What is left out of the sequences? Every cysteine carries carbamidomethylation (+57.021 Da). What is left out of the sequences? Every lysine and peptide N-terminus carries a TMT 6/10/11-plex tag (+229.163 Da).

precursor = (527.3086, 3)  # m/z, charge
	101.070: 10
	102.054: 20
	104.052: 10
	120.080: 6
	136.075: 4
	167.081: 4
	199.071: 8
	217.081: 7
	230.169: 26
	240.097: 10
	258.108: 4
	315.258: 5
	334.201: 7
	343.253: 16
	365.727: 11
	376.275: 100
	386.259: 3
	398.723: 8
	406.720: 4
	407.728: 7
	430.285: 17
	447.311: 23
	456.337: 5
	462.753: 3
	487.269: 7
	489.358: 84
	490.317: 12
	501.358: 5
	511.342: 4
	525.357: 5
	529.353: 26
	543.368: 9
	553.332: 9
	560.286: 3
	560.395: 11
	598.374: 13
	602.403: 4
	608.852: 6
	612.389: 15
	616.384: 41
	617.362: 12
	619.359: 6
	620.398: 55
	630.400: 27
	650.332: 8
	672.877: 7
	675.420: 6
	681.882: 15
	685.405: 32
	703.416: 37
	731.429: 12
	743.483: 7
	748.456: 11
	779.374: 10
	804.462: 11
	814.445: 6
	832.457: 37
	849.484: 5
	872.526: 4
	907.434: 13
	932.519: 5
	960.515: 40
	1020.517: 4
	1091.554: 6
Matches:
1. ISVSSEQMLK (99%)
Modified residues: only the fixed ones | Share of listed intensity explained: 70% | Species: Felis catus | Measured neutral mass: 1578.904 Da | Termini: one end was not made by the enzyme
Assignments: 376.28 y1; 489.36 y2; 620.40 y3; 748.46 y4; 343.25 b1; 430.29 b2; 529.35 b3; 616.38 b4; 703.42 b5; 832.46 b6; 960.52 b7; 1091.55 b8; 731.43 y4-NH3; 511.34 b3-H2O; 598.37 b4-H2O; 685.41 b5-H2O; 814.45 b6-H2O; 315.26 a1; 501.36 a3; 675.42 a5; 804.46 a6; 932.52 a7; 199.07 internal-SE-H2O; 217.08 internal-SE; 240.10 internal-EQ-H2O; 258.11 internal-EQ; 101.07 immonium Q; 102.05 immonium E; 104.05 immonium M; 230.17 whole tag

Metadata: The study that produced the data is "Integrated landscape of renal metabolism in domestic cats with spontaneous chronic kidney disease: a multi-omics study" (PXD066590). In terms of species, the sample is from Felis catus. Recorded for this sample: material: kidney cortex. The digesting enzyme was trypsin. Acquisition instrument: Orbitrap Fusion Lumos.